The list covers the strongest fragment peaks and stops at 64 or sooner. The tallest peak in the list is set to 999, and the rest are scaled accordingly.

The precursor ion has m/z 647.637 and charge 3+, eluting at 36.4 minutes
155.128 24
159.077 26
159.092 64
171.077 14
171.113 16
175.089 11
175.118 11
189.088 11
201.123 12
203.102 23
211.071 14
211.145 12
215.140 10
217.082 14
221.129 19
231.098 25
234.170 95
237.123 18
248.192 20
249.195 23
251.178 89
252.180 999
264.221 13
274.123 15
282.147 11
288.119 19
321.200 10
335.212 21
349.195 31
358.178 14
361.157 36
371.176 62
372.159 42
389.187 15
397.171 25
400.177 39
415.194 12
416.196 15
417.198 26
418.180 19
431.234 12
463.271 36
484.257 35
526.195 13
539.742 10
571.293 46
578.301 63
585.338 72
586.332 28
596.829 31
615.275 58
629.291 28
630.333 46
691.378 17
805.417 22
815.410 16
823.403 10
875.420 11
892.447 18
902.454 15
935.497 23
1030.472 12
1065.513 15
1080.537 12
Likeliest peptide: TGEPLM[Oxidation]SESTSNIDQGPR[Label:13C(6)]
Match confidence: fairly high
Calculated mass: 1939.8889 Da
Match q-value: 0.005
Protein match: Bromodomain adjacent to zinc finger domain protein 1A (BAZ1A, Q9NRL2)
Location: 859-876
Taxon: Homo sapiens
Measured neutral mass: 1939.889 Da
Stretches of unproven order: T1-G2, P4-E8, S9-T10, G16-R18
Fragment matches:
  159.077 b2
  288.119 b3
  335.212 y3
  463.271 y4
  578.301 y5
  691.378 y6
  805.417 y7
  875.420 y8-NH3
  892.447 y8
  1080.537 y10

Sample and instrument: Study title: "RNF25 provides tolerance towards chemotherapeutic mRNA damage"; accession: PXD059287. Sampled organism(s): Homo sapiens. Experimental condition: strain: HAP1; material: cells; dose: 5 µM; time: 4 hours; extract: diGly (ubiquitin remnant) peptide enrichment. The protein sample was treated with trypsin for digestion. The fragmentation method was HCD, and the measurements were made on Q Exactive Plus.